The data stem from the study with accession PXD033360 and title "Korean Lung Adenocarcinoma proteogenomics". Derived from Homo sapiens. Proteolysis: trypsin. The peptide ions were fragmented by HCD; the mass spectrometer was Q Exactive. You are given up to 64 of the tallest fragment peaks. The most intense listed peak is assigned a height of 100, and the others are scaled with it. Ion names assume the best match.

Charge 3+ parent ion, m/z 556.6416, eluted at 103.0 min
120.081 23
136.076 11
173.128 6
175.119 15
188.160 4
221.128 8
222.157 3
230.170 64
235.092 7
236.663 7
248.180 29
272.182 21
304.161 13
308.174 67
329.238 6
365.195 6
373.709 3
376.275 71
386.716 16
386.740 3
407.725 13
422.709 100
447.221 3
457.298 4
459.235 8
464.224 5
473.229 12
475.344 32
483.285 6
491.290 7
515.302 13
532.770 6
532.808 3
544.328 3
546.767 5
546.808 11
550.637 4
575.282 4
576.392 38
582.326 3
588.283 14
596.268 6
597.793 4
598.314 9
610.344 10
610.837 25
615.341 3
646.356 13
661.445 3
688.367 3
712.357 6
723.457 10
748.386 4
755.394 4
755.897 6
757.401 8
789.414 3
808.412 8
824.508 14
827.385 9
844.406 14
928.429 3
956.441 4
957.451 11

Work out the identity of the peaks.
376.275 -> y1, 475.344 -> y2, 576.392 -> y3, 723.457 -> y4, 824.508 -> y5, 615.341 -> b3, 308.174 -> b3^2, 365.195 -> b4^2, 844.406 -> b5, 422.709 -> b5^2, 473.229 -> b6^2, 546.767 -> b7^2, 483.285 -> b2-NH3, 598.314 -> b3-NH3, 712.357 -> b4-NH3, 827.385 -> b5-NH3, 928.429 -> b6-NH3, 464.224 -> b6-H2O^2, 588.283 -> b8-H2O^2, 550.637 -> precursor-H2O^3, 120.081 -> immonium F, 230.170 -> intact tag

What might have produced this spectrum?
[+229.1629]-RNDNDTFTVK[+229.1629] - near certain

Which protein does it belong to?
Filamin-A (FLNA, P21333), residues 828 to 837.

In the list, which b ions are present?
b3, b4, b5, b6 and b7.